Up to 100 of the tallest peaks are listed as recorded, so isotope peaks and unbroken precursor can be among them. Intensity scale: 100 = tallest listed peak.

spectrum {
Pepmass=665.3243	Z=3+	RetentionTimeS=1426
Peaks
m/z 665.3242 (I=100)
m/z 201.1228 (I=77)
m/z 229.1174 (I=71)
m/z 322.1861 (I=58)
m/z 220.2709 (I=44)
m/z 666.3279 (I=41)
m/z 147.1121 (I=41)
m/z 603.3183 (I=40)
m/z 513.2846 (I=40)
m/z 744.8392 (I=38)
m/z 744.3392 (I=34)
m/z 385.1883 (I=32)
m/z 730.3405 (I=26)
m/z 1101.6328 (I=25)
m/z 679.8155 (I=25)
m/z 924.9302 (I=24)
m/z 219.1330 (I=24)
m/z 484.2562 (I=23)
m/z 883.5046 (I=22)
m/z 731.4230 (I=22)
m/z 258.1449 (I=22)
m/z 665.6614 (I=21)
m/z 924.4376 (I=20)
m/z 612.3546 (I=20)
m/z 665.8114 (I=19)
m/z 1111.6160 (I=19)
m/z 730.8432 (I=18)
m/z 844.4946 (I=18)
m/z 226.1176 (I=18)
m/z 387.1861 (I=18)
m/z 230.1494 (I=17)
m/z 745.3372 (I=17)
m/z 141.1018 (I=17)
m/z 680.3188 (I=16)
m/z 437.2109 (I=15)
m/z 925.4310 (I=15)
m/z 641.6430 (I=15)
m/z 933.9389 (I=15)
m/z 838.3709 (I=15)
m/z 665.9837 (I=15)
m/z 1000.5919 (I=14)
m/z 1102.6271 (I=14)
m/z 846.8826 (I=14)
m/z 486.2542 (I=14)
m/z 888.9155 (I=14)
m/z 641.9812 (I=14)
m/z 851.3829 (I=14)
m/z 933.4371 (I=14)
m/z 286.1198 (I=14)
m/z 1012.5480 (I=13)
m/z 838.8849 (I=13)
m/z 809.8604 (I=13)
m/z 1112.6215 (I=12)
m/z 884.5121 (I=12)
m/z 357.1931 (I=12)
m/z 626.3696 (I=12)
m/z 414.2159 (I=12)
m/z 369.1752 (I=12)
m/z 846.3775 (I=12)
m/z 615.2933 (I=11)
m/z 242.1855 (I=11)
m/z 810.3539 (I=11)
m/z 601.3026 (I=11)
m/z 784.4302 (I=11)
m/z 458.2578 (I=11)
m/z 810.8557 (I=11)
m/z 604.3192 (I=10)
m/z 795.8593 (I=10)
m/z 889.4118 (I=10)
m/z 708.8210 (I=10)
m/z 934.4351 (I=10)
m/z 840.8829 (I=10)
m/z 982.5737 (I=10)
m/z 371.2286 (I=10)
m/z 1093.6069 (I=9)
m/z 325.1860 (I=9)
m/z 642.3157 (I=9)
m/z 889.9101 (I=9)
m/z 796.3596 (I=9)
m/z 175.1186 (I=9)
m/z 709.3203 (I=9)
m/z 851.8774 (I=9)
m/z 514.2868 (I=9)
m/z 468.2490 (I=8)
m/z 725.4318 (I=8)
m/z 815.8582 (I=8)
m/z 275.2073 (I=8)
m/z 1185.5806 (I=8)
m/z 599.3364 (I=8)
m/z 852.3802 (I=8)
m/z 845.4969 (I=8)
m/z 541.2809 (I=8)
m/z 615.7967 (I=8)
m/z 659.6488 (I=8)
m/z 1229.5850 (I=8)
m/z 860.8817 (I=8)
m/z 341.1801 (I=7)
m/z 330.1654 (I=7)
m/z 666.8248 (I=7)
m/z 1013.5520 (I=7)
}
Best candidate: no reliable match
Observed mass: 1992.951 Da

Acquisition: Source organism: Saccharomyces cerevisiae. Recorded for this sample: strain: BY4741; material: anti-HA immunoprecipitate of cell lysate; genotype: wild type; treatment: anti-HA immunoprecipitation; medium: YPD; extract: in-gel tryptic digest. The protease here was trypsin. Note that the data were acquired on Q Exactive HF with HCD fragmentation.